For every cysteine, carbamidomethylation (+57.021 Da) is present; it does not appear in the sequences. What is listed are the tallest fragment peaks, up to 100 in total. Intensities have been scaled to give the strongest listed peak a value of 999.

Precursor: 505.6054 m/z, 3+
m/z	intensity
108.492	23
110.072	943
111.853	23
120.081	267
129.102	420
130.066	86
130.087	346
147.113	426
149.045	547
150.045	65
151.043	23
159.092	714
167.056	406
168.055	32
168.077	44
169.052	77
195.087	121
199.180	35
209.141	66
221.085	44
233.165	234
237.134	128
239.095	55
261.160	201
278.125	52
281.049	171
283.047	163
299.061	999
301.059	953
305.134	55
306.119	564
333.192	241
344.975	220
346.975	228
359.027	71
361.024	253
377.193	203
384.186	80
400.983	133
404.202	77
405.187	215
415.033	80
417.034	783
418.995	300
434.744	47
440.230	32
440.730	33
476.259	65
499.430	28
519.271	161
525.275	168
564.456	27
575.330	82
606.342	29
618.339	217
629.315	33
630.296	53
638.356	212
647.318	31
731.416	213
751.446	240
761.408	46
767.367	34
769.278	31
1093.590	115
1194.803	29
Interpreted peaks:
m/z 147.113: y1
m/z 333.192: y2
m/z 618.339: y4
m/z 731.416: y5
m/z 434.744: y6^2+
m/z 1093.590: y9
m/z 519.271: b5
m/z 647.318: b7
m/z 129.102: y1-H2O
m/z 130.087: y1-NH3
m/z 168.077: b2-H2O
m/z 305.134: b3-H2O
m/z 306.119: b3-NH3
m/z 404.202: b4-H2O
m/z 405.187: b4-NH3
m/z 629.315: b7-H2O
m/z 630.296: b7-NH3
m/z 384.186: b8-NH3^2+
m/z 440.230: b9-H2O^2+
m/z 440.730: b9-NH3^2+
m/z 476.259: int PGAHL
m/z 575.330: int PGAHLV
m/z 110.072: immonium H
m/z 159.092: immonium W
Putative peptide: QGHVPGAHLVWWK (almost certain, 99%)
Modifications: none
Molecular formula: C73H103N21O15
Calculated mass: 1513.7943 Da
Matched intensity: 40%
Backbone bonds with an ion: 7 of 12
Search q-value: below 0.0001
Protein match: Sulfurtransferase (NVIE_000340, A0A060HM05)
Species: Nitrososphaera viennensis
Order not fixed by the main ion series: Q1-V4, G6-A7, V10-W11

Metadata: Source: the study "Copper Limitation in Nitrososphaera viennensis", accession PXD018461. Species of origin: Nitrososphaera viennensis EN76. The sample was digested using trypsin. Instrument | Q Exactive Plus. Fragment peaks have been charge-reduced to 1+ wherever their charge could be determined.